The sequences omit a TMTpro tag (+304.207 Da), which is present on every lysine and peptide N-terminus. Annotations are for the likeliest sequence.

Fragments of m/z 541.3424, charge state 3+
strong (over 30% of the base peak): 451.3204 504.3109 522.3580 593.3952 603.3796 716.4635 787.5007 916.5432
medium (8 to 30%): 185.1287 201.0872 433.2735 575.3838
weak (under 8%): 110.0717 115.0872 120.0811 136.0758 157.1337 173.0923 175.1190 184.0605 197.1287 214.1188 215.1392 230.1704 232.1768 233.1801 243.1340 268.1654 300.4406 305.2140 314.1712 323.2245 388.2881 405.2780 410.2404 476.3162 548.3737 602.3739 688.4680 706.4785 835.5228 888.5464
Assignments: 451.3204 (y(1) +K); 522.3580 (y(2) +A); 593.3952 (y(3) +A); 706.4785 (y(4) +L); 835.5228 (y(5) +E); 433.2735 (b(1) +Q); 504.3109 (b(2) +A); 603.3796 (b(3) +V); 716.4635 (b(4) +L); 787.5007 (b(5) +A); 916.5432 (b(6) +E); 688.4680 (y(4)-H2O); 888.5464 (y(6)-H2O); 405.2780 (a(1)); 476.3162 (a(2)); 575.3838 (a(3)); 157.1337 (int. LA-CO); 173.0923 (int. AE-CO); 185.1287 (int. LA); 201.0872 (int. AE); 215.1392 (int. EL-CO); 243.1340 (int. EL); 314.1712 (int. LAE); 305.2140 (tag ion)
Sequence: QAVLAELAAK, 99%
Modified residues: only the fixed ones
Chemical formula: C61[13C]14H130N14[15N]4O20
Calculated mass: 1621.0060 Da
Precursor mass error: -0.4 ppm
Cleavages seen: 9 of 9
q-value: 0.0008
Residues whose order the peaks leave open: none

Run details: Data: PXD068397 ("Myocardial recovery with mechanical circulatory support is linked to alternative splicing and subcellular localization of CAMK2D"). Derived from Homo sapiens. Proteins were digested with trypsin. Acquired on Q Exactive HF-X. Processing: isotope clusters collapsed and converted to charge 1; other peaks left as measured.